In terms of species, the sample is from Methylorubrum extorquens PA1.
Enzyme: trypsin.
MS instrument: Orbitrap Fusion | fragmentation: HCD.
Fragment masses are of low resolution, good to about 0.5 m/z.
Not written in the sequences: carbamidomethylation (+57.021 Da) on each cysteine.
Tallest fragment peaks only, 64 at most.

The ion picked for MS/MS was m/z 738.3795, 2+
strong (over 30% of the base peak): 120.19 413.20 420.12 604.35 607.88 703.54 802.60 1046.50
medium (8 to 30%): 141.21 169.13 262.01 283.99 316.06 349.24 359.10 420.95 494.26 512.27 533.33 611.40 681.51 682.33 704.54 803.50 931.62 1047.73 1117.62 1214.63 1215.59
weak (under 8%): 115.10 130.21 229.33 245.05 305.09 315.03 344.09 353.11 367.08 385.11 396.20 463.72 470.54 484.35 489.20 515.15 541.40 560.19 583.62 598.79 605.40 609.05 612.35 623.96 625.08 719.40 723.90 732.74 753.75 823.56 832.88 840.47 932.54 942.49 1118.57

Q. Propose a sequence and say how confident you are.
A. (carb)-AFPADEVVALASSR
Conf.: 90%
Also possible: n/a

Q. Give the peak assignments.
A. y3 (349.24), y4 (420.12), y5 (533.33), y6 (604.35), y7 (703.54), y8 (802.60), y9 (931.62), y10 (1046.50), y11 (1117.62), y12^2 (607.88), y13^2 (681.51), b1 (115.10), b3 (359.10), b2 or y2 (262.01), y12 or b12 (1214.63), F immonium (120.19), y4 isotope (420.95), y6 isotope (605.40), y7 isotope (704.54), y8 isotope (803.50), y9 isotope (932.54), y11 isotope (1118.57)

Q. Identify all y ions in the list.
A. y3, y4, y5, y6, y7, y8, y9, y10, y11, y12 and y13.

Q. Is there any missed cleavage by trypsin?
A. Zero.

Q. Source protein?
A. Aspartate-semialdehyde dehydrogenase (asd, A0AAX3W9M7), residues 26 to 39 (shared; other genes: 1).